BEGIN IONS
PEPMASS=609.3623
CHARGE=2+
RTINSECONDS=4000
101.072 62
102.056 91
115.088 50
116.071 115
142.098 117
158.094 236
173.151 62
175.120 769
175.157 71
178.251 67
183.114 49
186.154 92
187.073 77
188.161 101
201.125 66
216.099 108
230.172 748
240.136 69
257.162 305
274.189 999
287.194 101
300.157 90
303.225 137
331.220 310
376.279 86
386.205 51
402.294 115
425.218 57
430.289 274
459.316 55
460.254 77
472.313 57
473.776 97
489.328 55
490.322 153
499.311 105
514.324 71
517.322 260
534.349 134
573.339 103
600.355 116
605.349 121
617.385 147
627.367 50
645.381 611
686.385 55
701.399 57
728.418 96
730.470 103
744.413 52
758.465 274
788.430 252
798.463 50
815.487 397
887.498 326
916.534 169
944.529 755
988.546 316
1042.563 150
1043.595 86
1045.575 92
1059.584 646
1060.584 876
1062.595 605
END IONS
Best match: [TMT6plex]-TVSQLGEVR, 0.99
PTMs: a TMT 6/10/11-plex tag on the N-terminus; Calculated monoisotopic mass: 1216.6978 Da; Mass error: +10.0 ppm; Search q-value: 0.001; Protein: Alkaline shock response membrane anchor protein AmaP (Dhaf_3505, B8FQ62); Location: 73-81; Measured neutral mass: 1216.710 Da; Order taken from the database: none
Ions assigned:
101.072,immonium Q
102.056,immonium E
158.094,y1-NH3+
175.120,y1+
187.073,GE internal
216.099,SQ internal
230.172,cleaved tag
257.162,y2-NH3+
274.189,y2+
300.157,LGE internal
303.225,a1+
331.220,b1+
386.205,y3-NH3+
402.294,a2+
430.289,b2+
460.254,y4+
489.328,a3+
499.311,b3-H2O+
517.322,b3+
573.339,y5+
600.355,p-H2O++
617.385,a4+
627.367,b4-H2O+
645.381,b4+
701.399,y6+
730.470,a5+
758.465,b5+
788.430,y7+
798.463,b6-NH3+
815.487,b6+
887.498,y8+
916.534,a7+
944.529,b7+
1043.595,b8+

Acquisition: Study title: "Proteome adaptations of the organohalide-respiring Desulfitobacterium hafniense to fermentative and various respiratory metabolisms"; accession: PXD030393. Organism: Desulfitobacterium hafniense DCB-2. Sample details: strain: DCB-2; material: cells; extract: OFF-Gel peptide fraction; fraction: 08. The proteins had been digested by trypsin. Spectra were recorded on Orbitrap Fusion Lumos using HCD fragmentation.